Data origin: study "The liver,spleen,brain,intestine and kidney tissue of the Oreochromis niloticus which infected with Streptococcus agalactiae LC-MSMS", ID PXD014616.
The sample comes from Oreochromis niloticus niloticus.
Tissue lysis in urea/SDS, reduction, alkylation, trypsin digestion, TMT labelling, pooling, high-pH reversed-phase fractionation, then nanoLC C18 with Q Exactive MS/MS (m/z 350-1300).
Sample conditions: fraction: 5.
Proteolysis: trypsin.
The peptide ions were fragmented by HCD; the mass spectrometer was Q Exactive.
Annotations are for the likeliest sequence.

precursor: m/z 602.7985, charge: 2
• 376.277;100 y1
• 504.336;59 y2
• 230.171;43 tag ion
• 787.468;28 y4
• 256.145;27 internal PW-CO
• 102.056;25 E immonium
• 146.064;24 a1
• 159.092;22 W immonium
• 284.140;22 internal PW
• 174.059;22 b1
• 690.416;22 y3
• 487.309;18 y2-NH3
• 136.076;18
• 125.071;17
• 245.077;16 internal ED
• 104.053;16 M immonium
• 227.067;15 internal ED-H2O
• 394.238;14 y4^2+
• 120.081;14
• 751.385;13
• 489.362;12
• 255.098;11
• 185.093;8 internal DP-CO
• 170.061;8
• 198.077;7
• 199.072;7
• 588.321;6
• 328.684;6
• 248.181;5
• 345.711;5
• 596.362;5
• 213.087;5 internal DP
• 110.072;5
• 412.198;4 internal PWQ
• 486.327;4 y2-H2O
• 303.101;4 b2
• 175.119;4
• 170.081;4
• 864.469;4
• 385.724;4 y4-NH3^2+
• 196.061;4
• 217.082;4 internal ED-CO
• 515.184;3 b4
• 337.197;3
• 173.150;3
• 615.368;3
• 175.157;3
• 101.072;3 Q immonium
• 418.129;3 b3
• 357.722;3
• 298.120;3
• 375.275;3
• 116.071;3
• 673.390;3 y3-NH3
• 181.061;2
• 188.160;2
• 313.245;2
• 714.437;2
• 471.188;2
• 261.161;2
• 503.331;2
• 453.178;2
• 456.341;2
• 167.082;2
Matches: {"[Acetyl]-MEDPWQK[TMT6plex]": "99%"}
PTMs: acetylation on the N-terminus and a TMT 6/10/11-plex tag on K7
Molecular formula: C51[13C]4H82N11[15N]O16S
Theoretical neutral mass: 1203.5797 Da
Intensity explained: 72%
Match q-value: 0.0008
Precursor neutral mass: 1203.582 Da
Stretches of unproven order: none